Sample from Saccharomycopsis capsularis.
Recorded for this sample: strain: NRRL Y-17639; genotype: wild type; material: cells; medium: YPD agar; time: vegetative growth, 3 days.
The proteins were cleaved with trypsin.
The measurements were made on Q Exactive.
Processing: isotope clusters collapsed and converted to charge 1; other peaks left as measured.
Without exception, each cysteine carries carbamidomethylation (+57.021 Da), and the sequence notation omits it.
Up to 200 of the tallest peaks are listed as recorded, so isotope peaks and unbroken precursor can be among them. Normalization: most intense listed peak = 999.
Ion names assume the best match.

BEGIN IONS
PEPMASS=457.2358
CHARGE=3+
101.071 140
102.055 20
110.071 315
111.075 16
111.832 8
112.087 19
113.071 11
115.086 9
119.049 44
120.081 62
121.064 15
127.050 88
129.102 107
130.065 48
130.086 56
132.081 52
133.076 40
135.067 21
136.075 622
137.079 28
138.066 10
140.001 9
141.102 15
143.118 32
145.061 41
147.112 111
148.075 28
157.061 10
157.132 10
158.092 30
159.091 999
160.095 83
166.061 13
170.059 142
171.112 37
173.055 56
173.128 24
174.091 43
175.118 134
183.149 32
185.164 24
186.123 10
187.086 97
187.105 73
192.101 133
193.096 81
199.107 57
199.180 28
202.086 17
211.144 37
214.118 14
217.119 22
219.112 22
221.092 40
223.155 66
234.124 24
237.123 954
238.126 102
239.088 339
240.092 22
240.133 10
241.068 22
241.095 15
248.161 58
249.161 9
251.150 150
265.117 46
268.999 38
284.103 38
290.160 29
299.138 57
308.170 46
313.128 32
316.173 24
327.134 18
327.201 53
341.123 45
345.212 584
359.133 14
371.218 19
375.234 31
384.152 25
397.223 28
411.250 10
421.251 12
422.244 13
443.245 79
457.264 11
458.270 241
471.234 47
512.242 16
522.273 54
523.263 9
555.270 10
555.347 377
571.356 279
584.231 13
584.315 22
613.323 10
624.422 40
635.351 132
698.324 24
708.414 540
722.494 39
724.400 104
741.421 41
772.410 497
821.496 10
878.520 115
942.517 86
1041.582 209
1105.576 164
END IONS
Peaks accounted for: 175.118 (y1), 375.234 (y3), 522.273 (y4), 635.351 (y5), 772.410 (y6), 942.517 (y8), 1105.576 (y9), 265.117 (b2), 158.092 (y1-NH3), 458.270 (y4-CH4SO), 571.356 (y5-CH4SO), 708.414 (y6-CH4SO), 821.496 (y7-CH4SO), 878.520 (y8-CH4SO), 1041.582 (y9-CH4SO), 237.123 (a2), 308.170 (internal-GIH), 384.152 (internal-YYG), 421.251 (internal-GIHL), 471.234 (internal-YGIH), 110.071 (H immonium), 112.087 (R-NH3 immonium), 136.075 (Y immonium), 111.075 (H immonium iso1), 137.079 (Y immonium iso1), 238.126 (a2 iso1)
Sequences that fit:
* TYYGIHLM(+15.99)SIR	secure, 99%
PTMs: oxidation on M8
Mass error: -0.3 ppm
Share of listed intensity explained: 46%
Measured neutral mass: 1368.686 Da
Order taken from the database: T1-Y2, G4-I5, S9-I10